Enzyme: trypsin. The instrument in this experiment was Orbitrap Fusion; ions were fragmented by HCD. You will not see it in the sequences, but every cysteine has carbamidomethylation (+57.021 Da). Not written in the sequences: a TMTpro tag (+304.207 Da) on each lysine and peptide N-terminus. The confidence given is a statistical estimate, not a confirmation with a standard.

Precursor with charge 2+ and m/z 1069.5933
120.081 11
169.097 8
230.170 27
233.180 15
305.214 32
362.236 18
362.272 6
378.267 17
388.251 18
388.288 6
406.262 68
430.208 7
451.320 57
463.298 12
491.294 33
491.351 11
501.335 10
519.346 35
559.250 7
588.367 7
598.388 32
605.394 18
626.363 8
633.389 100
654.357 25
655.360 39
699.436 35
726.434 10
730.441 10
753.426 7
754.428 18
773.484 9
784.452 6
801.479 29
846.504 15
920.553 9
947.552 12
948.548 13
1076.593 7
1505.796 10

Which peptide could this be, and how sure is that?
1. TLNPAFNETFTFK [99%]

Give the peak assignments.
120.08 = immonium F, 169.10 = int(PA), 305.21 = tag ion, 378.27 = a1, 406.26 = b1, 430.21 = int(NPAF), 451.32 = y1, 491.35 = a2, 501.34 = b2-H2O, 519.35 = b2, 559.25 = int(PAFNE), 598.39 = y2, 605.39 = a3, 633.39 = b3, 699.44 = y3, 730.44 = b4, 773.48 = a5, 784.45 = b5-NH3, 801.48 = b5, 846.50 = y4, 920.55 = a6, 947.55 = y5, 948.55 = b6, 1076.59 = y6, 1505.80 = y10

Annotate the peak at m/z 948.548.
m/z 948.548 = b6; the first 6 residues (TLNPAF), charge 1+.

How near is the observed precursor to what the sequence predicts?
The m/z calculates to 1069.5925, so the error is +0.7 ppm.

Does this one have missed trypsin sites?
There are none.

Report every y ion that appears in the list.
y1, y2, y3, y4, y5, y6 and y10.